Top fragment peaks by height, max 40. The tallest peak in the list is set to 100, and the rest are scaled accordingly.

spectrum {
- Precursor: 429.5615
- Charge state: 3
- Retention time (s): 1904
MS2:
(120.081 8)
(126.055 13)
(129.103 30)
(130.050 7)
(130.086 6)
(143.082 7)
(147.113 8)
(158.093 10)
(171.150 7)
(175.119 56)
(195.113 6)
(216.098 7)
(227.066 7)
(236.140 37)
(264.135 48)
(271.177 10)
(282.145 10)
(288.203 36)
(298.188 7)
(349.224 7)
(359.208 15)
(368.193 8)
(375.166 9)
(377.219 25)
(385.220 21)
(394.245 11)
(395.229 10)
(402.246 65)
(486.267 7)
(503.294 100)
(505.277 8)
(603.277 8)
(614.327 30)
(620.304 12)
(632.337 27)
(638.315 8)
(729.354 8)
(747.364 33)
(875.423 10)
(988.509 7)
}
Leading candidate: (+42.01)-QKLQDETNLR 99%
Molecular formula: C53H91N17O20; Theoretical neutral mass: 1285.6626 Da; Mass error: +0.0 ppm; Protein: Glial fibrillary acidic protein (GFAP, P14136); Residues: 153-162; Organism: Homo sapiens; Neutral mass: 1285.663 Da
Interpreted peaks: 143.082 [a1]; 158.093 [y1-NH3]; 175.119 [y1]; 216.098 [internal-TN]; 271.177 [a2]; 282.145 [b2-NH3]; 288.203 [y2]; 385.220 [y3-NH3]; 394.245 [b3-H2O]; 395.229 [b3-NH3]; 402.246 [y3]; 486.267 [y4-NH3]; 503.294 [y4]; 614.327 [y5-H2O]; 632.337 [y5]; 638.315 [b5-NH3]; 729.354 [y6-H2O]; 747.364 [y6]; 875.423 [y7]; 988.509 [y8]

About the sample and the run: The biological material was derived from Homo sapiens. Recorded for this sample: clinical group: histologically normal; time: adult; material: spinal cord; extract: SDS-PAGE gel protein fractionation; method: gel fractionation, LTQ Orbitrap Elite; fraction: 16. Protein digestion was performed with trypsin. Fragmentation technique: HCD.